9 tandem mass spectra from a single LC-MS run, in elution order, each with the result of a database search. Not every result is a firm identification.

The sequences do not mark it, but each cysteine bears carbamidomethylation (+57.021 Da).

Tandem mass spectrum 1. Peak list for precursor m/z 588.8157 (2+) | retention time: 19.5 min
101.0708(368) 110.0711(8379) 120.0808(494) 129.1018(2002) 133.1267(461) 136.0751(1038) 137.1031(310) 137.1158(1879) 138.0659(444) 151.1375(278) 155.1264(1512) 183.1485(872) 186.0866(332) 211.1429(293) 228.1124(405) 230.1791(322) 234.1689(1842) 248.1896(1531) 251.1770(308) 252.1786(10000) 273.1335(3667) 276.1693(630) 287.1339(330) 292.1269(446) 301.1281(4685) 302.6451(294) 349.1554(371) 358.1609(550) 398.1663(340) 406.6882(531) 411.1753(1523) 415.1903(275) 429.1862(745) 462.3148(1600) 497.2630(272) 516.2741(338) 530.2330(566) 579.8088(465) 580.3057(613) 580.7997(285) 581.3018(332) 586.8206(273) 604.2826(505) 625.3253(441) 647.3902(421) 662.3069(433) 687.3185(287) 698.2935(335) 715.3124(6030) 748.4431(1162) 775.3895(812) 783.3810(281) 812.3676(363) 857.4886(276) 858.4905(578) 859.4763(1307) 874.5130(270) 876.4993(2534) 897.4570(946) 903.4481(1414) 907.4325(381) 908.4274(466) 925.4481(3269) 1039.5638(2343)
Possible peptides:
#1 HNLPQQQRR - tentative
Annotated peaks: {"y8": 1039.5638, "parent-H2O++": 579.8088, "parent-NH3++": 580.3057, "immonium Q": 101.0708, "immonium H": 110.0711}

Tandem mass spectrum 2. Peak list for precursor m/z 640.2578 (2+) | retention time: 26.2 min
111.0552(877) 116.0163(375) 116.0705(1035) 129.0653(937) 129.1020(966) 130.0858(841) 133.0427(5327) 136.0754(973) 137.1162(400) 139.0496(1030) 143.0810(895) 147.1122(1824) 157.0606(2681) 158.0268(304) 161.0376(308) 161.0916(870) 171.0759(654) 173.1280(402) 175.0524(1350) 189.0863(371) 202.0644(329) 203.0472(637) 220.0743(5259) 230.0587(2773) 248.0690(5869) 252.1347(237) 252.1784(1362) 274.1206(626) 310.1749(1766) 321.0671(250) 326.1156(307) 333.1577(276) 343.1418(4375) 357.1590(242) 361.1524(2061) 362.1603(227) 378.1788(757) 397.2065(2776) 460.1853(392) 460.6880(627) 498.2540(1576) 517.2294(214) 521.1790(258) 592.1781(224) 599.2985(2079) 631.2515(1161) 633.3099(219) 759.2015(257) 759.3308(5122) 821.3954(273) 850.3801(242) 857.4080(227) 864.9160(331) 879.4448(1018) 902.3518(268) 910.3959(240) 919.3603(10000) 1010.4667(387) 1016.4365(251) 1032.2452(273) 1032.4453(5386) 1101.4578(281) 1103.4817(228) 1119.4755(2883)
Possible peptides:
#1 CSLCCTTSYK - confident
Annotated peaks: {"y1": 147.1122, "y2": 310.1749, "y3": 397.2065, "y4": 498.2540, "y5": 599.2985, "y6": 759.3308, "y7": 919.3603, "y7++": 460.1853, "y8": 1032.4453, "y9": 1119.4755, "b2": 248.0690, "b3": 361.1524, "b4": 521.1790, "y1-H2O": 129.1020, "y1-NH3": 130.0858, "y9-H2O": 1101.4578, "b2-H2O": 230.0587, "b3-H2O": 343.1418, "a1": 133.0427, "a2": 220.0743, "a3": 333.1577, "parent-H2O++": 631.2515, "TS-CO internal": 161.0916, "TS-H2O internal": 171.0759, "TS internal": 189.0863, "LC internal": 274.1206, "CC internal": 321.0671, "immonium Y": 136.0754}

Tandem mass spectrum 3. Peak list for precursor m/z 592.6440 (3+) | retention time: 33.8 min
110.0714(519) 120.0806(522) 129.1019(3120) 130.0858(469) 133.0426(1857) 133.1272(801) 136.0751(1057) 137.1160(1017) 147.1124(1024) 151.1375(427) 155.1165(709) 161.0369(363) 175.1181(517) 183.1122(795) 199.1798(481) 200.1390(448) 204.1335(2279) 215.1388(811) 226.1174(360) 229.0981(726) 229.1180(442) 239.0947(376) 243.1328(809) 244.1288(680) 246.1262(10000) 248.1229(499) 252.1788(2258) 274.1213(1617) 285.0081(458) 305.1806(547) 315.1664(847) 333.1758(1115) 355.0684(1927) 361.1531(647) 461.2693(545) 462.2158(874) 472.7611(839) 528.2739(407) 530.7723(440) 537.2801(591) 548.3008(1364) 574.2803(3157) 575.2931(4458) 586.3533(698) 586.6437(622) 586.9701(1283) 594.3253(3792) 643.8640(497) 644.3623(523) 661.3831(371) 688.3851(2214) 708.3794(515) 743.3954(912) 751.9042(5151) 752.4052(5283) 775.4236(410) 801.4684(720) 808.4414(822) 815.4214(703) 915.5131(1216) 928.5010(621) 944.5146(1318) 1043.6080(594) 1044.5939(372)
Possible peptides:
#1 CLSEDKKNIILEEGK - confident
Annotated peaks: {"y1": 147.1124, "y2": 204.1335, "y3": 333.1758, "y4": 462.2158, "y6": 688.3851, "y7": 801.4684, "y8": 915.5131, "y9": 1043.6080, "y10++": 586.3533, "y11++": 643.8640, "y13++": 751.9042, "y14++": 808.4414, "b2": 274.1213, "b3": 361.1531, "y1-H2O": 129.1019, "y1-NH3": 130.0858, "y3-H2O": 315.1664, "y13-NH3++": 743.3954, "a1": 133.0426, "a2": 246.1262, "parent-H2O+++": 586.6437, "parent-NH3+++": 586.9701, "LE-CO internal": 215.1388, "LE internal": 243.1328, "DK internal": 244.1288, "y11++ 13C": 644.3623, "y13++ 13C": 752.4052}

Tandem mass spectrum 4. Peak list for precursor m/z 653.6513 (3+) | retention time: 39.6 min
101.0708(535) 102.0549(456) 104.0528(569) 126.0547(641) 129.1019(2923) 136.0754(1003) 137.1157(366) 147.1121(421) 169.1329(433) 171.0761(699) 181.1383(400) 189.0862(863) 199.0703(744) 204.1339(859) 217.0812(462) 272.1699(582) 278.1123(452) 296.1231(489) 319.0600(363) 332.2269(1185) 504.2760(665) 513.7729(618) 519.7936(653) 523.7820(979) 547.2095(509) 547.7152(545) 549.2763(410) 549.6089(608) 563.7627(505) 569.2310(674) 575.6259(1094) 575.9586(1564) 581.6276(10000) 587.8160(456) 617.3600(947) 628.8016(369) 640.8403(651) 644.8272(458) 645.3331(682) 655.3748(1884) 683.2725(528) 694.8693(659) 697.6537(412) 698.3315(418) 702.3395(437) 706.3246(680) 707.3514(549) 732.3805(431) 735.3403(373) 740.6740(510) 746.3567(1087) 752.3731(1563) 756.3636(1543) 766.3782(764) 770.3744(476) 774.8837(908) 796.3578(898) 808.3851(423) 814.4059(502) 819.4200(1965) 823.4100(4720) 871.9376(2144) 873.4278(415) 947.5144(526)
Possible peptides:
#1 ESPPCVDNLKSDIGDKGK - confident
Annotated peaks: {"y1": 147.1121, "y2": 204.1339, "y3": 332.2269, "y5": 504.2760, "y6": 617.3600, "y7": 732.3805, "y8": 819.4200, "y9": 947.5144, "y11++": 587.8160, "y12++": 645.3331, "y13++": 694.8693, "y14++": 774.8837, "y15++": 823.4100, "y15+++": 549.2763, "y16++": 871.9376, "y16+++": 581.6276, "b2": 217.0812, "y1-H2O": 129.1019, "y14-NH3++": 766.3782, "y15-H2O++": 814.4059, "b2-H2O": 199.0703, "b3-H2O": 296.1231, "a1": 102.0549, "a2": 189.0862, "y15+++ 13C": 549.6089}

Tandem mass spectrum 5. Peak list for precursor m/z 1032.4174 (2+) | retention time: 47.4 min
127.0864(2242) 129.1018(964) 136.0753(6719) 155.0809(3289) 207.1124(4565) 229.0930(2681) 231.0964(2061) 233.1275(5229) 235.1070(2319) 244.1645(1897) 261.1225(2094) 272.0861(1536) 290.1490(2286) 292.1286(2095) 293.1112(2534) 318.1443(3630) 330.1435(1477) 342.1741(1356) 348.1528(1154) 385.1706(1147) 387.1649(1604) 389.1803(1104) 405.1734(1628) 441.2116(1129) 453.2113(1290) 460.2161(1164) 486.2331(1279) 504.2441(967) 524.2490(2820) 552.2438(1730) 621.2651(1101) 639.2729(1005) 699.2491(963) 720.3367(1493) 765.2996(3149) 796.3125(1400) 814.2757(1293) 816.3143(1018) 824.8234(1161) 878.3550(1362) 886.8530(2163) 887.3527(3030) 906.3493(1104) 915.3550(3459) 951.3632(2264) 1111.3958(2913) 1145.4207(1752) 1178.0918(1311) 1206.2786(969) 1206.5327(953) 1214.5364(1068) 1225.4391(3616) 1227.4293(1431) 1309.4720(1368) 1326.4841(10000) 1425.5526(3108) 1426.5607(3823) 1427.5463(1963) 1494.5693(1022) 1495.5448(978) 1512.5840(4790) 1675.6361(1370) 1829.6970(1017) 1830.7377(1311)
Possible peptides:
#1 AYGPYSVTNCGEHDTTEY - confident
Annotated peaks: {"y6": 765.2996, "y8": 951.3632, "y9": 1111.3958, "y10": 1225.4391, "y11": 1326.4841, "y12": 1425.5526, "y13": 1512.5840, "y14": 1675.6361, "y15++": 886.8530, "y16++": 915.3550, "b2": 235.1070, "b3": 292.1286, "b4": 389.1803, "b5": 552.2438, "b6": 639.2729, "y2-H2O": 293.1112, "y11-NH3": 1309.4720, "y13-H2O": 1494.5693, "y13-NH3": 1495.5448, "y16-H2O++": 906.3493, "b6-H2O": 621.2651, "b7-H2O": 720.3367, "a2": 207.1124, "a5": 524.2490, "GP-CO internal": 127.0864, "GP internal": 155.0809, "TE internal": 231.0964, "PY-CO internal": 233.1275, "PY internal": 261.1225, "YGP internal": 318.1443, "PYS-H2O internal": 330.1435, "PYS internal": 348.1528, "GPYS internal": 405.1734, "immonium Y": 136.0753, "y15++ 13C": 887.3527, "y12 13C": 1426.5607}

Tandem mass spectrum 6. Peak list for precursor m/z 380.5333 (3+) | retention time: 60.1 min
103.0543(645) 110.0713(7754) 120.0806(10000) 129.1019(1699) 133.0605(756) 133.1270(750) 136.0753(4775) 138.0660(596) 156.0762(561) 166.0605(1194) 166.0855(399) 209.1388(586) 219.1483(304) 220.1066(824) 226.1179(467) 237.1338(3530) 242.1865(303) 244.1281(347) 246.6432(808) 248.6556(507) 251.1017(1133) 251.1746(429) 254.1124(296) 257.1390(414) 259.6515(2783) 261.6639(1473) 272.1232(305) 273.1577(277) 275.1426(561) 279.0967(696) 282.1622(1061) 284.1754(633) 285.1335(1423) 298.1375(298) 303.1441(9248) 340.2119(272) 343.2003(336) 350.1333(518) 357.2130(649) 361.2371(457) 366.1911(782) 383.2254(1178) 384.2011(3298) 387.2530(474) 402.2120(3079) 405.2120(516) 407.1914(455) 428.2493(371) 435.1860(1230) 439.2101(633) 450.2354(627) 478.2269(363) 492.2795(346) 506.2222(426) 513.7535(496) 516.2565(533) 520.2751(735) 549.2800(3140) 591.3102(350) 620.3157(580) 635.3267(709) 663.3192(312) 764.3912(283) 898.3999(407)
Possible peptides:
#1 LKDYAFVHF - confident
Annotated peaks: {"y1": 166.0855, "y2": 303.1441, "y3": 402.2120, "y4": 549.2800, "y4++": 275.1426, "y5": 620.3157, "y7": 898.3999, "y8++": 513.7535, "b2": 242.1865, "b3": 357.2130, "b4": 520.2751, "b5": 591.3102, "y2-H2O": 285.1335, "y3-H2O": 384.2011, "a4": 492.2795, "VH-CO internal": 209.1388, "VH internal": 237.1338, "KD internal": 244.1281, "DY-CO internal": 251.1017, "DY internal": 279.0967, "DYA internal": 350.1333, "KDY internal": 407.1914, "KDYA internal": 478.2269, "immonium H": 110.0713, "immonium F": 120.0806, "immonium Y": 136.0753}

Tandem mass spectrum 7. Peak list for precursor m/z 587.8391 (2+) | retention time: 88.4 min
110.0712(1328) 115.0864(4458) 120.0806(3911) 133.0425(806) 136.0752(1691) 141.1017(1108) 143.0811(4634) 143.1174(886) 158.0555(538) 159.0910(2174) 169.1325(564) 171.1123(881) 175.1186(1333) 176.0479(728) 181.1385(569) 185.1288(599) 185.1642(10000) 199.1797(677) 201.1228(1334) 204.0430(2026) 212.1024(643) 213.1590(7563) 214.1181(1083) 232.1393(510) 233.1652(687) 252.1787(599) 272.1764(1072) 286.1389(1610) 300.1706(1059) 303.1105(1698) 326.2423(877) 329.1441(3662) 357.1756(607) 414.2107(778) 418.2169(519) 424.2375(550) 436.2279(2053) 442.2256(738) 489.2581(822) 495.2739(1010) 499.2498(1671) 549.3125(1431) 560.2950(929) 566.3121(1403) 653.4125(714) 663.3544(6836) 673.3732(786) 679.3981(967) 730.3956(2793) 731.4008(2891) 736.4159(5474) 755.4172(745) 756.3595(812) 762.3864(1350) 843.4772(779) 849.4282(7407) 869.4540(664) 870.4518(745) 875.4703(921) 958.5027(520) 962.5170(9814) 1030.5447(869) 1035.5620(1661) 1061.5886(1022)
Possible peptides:
#1 IVLWNIFNR - confident
Annotated peaks: {"y1": 175.1186, "y3": 436.2279, "y4": 549.3125, "y5": 663.3544, "y6": 849.4282, "y7": 962.5170, "y8": 1061.5886, "b2": 213.1590, "b3": 326.2423, "y3-H2O": 418.2169, "a2": 185.1642, "LW-CO internal": 272.1764, "LW internal": 300.1706, "LWN internal": 414.2107, "immonium F": 120.0806, "immonium W": 159.0910}

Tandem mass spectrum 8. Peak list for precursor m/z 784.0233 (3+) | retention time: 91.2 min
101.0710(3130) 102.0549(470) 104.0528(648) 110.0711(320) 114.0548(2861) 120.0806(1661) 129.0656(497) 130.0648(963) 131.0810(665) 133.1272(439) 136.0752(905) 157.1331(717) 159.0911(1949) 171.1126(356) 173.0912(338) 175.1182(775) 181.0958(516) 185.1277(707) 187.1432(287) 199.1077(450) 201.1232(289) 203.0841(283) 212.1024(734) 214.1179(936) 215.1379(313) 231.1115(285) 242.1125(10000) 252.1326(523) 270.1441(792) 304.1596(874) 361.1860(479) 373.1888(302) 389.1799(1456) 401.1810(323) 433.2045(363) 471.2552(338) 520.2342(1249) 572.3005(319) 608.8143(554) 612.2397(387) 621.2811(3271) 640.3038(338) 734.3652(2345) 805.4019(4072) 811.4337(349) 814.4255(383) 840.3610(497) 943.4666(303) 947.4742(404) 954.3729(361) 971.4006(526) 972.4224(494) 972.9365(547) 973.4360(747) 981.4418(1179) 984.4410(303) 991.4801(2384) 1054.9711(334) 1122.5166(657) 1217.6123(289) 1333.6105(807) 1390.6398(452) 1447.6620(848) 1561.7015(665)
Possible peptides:
#1 [Acetyl]-AQFPTAMNGGPNMWAITSEER - confident
Annotated peaks: {"y1": 175.1182, "y2": 304.1596, "y3": 433.2045, "y4": 520.2342, "y5": 621.2811, "y6": 734.3652, "y7": 805.4019, "y8": 991.4801, "y9": 1122.5166, "y11": 1333.6105, "y12": 1390.6398, "y13": 1447.6620, "y14": 1561.7015, "y18++": 981.4418, "y19++": 1054.9711, "b1": 114.0548, "b2": 242.1125, "b3": 389.1799, "y18-NH3++": 972.9365, "b6-H2O": 640.3038, "a2": 214.1179, "a3": 361.1860, "AI-CO internal": 157.1331, "PT-CO internal": 171.1126, "TA internal": 173.0912, "PT-H2O internal": 181.0958, "AI internal": 185.1277, "IT-CO internal": 187.1432, "PT internal": 199.1077, "AM internal": 203.0841, "PN internal": 212.1024, "IT internal": 215.1379, "PTA-H2O internal": 252.1326, "PTA internal": 270.1441, "PTAM internal": 401.1810, "immonium Q": 101.0710, "immonium E": 102.0549, "immonium M": 104.0528, "immonium F": 120.0806, "immonium W": 159.0911, "y18-NH3++ 13C": 973.4360}

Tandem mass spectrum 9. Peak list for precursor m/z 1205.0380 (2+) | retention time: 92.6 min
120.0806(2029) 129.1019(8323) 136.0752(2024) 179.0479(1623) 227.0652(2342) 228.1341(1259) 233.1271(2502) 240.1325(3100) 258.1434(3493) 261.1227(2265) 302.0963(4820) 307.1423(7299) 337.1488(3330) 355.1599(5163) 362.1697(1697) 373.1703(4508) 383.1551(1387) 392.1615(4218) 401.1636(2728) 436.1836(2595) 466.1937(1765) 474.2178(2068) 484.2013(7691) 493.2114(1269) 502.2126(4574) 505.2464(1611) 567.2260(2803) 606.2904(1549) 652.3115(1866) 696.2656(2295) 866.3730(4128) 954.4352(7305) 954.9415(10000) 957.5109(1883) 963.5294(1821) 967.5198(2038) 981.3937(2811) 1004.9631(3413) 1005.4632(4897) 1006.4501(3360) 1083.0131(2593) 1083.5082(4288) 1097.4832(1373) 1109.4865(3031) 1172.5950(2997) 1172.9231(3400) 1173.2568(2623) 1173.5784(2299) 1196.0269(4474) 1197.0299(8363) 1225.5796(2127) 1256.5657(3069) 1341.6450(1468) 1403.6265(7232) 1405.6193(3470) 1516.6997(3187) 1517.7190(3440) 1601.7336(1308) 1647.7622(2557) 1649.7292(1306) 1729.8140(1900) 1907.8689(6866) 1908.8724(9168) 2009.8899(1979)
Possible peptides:
#1 EDGVTPYMIFFKDGLEMEKC - confident
Annotated peaks: {"y1": 179.0479, "y2": 307.1423, "y3": 436.1836, "y4": 567.2260, "y5": 696.2656, "y7": 866.3730, "y8": 981.3937, "y9": 1109.4865, "y10": 1256.5657, "y11": 1403.6265, "y12": 1516.6997, "y13": 1647.7622, "y15": 1907.8689, "y15++": 954.4352, "y16++": 1004.9631, "y18++": 1083.0131, "b3": 302.0963, "b4": 401.1636, "b5": 502.2126, "b9": 1006.4501, "b2-H2O": 227.0652, "b4-H2O": 383.1551, "b5-H2O": 484.2013, "a4": 373.1703, "a5": 474.2178, "parent-H2O++": 1196.0269, "PY-CO internal": 233.1271, "EK-H2O internal": 240.1325, "EK internal": 258.1434, "PY internal": 261.1227, "TPY internal": 362.1697, "PYM internal": 392.1615, "TPYM internal": 493.2114, "PYMI internal": 505.2464, "PYMIF internal": 652.3115, "immonium F": 120.0806, "immonium Y": 136.0752, "y15++ 13C": 954.9415, "y16++ 13C": 1005.4632, "y18++ 13C": 1083.5082, "y15 13C": 1908.8724}

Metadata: The sample was prepared from Homo sapiens. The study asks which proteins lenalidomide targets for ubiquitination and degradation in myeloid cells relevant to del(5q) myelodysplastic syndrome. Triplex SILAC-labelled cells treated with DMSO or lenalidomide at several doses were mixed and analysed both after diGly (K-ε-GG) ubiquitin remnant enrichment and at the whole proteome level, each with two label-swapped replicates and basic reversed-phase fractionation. Experimental condition: extract: whole proteome; method: triplex SILAC (light/medium/heavy), basic reversed-phase fractionation, Q Exactive; silac mix: light lenalidomide 1 uM, medium lenalidomide 10 uM, heavy DMSO; fraction: 15. Note that fragmentation was by HCD.